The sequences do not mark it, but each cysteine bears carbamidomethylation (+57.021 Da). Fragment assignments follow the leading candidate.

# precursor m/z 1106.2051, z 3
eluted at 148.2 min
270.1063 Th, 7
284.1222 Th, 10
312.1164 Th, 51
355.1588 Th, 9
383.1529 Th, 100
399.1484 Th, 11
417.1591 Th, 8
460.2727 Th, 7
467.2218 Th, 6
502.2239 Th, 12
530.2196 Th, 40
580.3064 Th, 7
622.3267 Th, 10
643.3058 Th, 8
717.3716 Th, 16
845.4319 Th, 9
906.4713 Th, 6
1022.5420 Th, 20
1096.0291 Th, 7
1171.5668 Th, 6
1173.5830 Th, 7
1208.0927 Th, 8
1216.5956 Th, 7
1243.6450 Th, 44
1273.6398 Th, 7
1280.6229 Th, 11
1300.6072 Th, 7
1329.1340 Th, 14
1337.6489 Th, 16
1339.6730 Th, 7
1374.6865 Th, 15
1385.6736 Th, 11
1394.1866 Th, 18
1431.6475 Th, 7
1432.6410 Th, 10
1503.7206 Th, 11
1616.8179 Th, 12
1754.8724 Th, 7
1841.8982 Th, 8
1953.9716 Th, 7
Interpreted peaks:
460.27: y4
717.37: y7 +GAE
845.43: y8 +Q
1243.65: y12
622.33: y12^2
1374.69: y13 +M
1503.72: y14 +E
1616.82: y15 +I
1953.97: y18 +LSH
1280.62: y23^2
1337.65: y24^2 +N
1394.19: y25^2 +L
312.12: b3 +[Gln->pyro-Glu]-QAE
383.15: b4 +A
530.22: b5 +F
643.31: b6 +L
1300.61: b23^2
1329.13: b24^2 +G
1385.67: y25-NH3^2
284.12: a3
355.16: a4
502.22: a5
467.22: internal SHIE
ID: [Gln->pyro-Glu]-QAEAFLNSQEYVLSHIEMPTSLQGAEEAIK
Match confidence: good, 90%
Elemental formula: C146H226N36O50S; Calculated mass: 3315.5969 Da; Mass error: -1.0 ppm; Share of listed intensity explained: 76%; From protein: Spectrin beta chain (SPTBN2, A0A671YL46); Residues: 1183-1212; Precursor neutral mass: 3315.593 Da; Stretches of unproven order: Q1-E3, S8-V12, L13-H15, P19-L22, A25-E26, E27-K30

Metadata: Origin (species): Sparus aurata. Experimental condition: material: skin mucus; treatment: hypoxia. The protease here was trypsin. The spectra were recorded on Q Exactive.